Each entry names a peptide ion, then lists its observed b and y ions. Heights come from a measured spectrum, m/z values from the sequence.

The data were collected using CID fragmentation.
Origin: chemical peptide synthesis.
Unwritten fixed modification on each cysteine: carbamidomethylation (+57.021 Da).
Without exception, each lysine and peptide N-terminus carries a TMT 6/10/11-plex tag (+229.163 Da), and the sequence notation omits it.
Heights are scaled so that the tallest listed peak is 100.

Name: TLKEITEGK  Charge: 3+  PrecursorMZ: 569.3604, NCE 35
188.642	2	y1^2
331.218	5	b1
376.276	7	y1
401.284	11	b3^2
433.297	26	y2
444.302	4	b2
465.805	58	b4^2
522.347	30	b5^2
562.340	26	y3
572.871	2	b6^2
631.890	12	y7^2
637.392	24	b7^2
663.387	35	y4
665.903	7	b8^2
688.432	19	y8^2
776.472	100	y5
905.514	5	y6
930.602	2	b4
1043.687	1	b5
1273.777	1	b7

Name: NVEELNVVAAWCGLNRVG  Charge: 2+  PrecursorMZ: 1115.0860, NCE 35
344.213	12	b1
443.282	12	b2
445.252	6	y4
558.336	2	y5
572.324	27	b3
615.357	10	y6
701.367	45	b4
708.364	6	y13^2
775.388	25	y7
814.451	29	b5
829.428	2	y15^2
893.949	4	y16^2
928.494	51	b6
943.483	4	y17^2
961.467	45	y8
1027.562	100	b7
1032.504	49	y9
1077.570	45	b17^2
1103.542	27	y10
1126.631	31	b8
1197.668	37	b9
1202.610	61	y11
1268.705	39	b10
1301.678	24	y12
1415.721	53	y13
1454.784	10	b11
1528.805	41	y14
1614.815	8	b12
1657.848	29	y15
1784.920	6	b14
1786.891	29	y16
1885.959	18	y17

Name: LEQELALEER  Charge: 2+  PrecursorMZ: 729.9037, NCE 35
304.162	72	y2
309.166	1	y5^2
343.254	24	b1
365.708	2	y6^2
433.204	6	y3
472.297	47	b2
546.288	10	y4
600.355	36	b3
617.325	17	y5
842.482	46	b5
859.452	16	y7
913.519	74	b6
987.511	43	y8
1026.603	47	b7
1116.553	47	y9
1155.646	100	b8
1284.688	41	b9